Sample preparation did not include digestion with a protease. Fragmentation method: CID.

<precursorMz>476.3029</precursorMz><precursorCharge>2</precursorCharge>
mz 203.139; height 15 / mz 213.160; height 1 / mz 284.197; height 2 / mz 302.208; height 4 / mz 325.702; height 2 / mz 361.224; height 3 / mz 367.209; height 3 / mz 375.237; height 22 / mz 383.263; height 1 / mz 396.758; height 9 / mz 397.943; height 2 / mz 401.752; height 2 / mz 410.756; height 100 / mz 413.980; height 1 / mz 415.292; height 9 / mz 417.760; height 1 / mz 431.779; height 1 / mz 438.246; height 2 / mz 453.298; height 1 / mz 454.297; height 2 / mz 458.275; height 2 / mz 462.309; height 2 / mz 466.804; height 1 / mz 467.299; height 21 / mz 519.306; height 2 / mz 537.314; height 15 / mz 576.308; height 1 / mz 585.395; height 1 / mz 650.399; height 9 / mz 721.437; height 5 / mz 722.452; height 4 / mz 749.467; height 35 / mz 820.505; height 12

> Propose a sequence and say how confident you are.
  KTHAVLVAL (prob. 99%)

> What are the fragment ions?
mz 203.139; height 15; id y2 / mz 213.160; height 1; id internal VL / mz 284.197; height 2; id y3-H2O / mz 302.208; height 4; id y3 / mz 325.702; height 2; id b6^2 / mz 361.224; height 3; id unknown / mz 367.209; height 3; id b3 / mz 375.237; height 22; id b7^2 / mz 383.263; height 1; id internal AVLV / mz 396.758; height 9; id unknown / mz 397.943; height 2; id unknown / mz 401.752; height 2; id b8-H2O^2 / mz 410.756; height 100; id b8^2 / mz 413.980; height 1; id unknown / mz 415.292; height 9; id y4 / mz 417.760; height 1; id unknown / mz 431.779; height 1; id unknown / mz 438.246; height 2; id b4 / mz 453.298; height 1; id unknown / mz 454.297; height 2; id unknown / mz 458.275; height 2; id unknown / mz 462.309; height 2; id unknown / mz 466.804; height 1; id unknown / mz 467.299; height 21; id p-H2O^2 / mz 519.306; height 2; id b5-H2O / mz 537.314; height 15; id b5 / mz 576.308; height 1; id unknown / mz 585.395; height 1; id y6 / mz 650.399; height 9; id b6 / mz 721.437; height 5; id unknown / mz 722.452; height 4; id y7 / mz 749.467; height 35; id b7 / mz 820.505; height 12; id b8

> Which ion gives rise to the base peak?
For m/z 410.756, the assignment is b8^2: the first 8 residues (KTHAVLVA), charge 2+.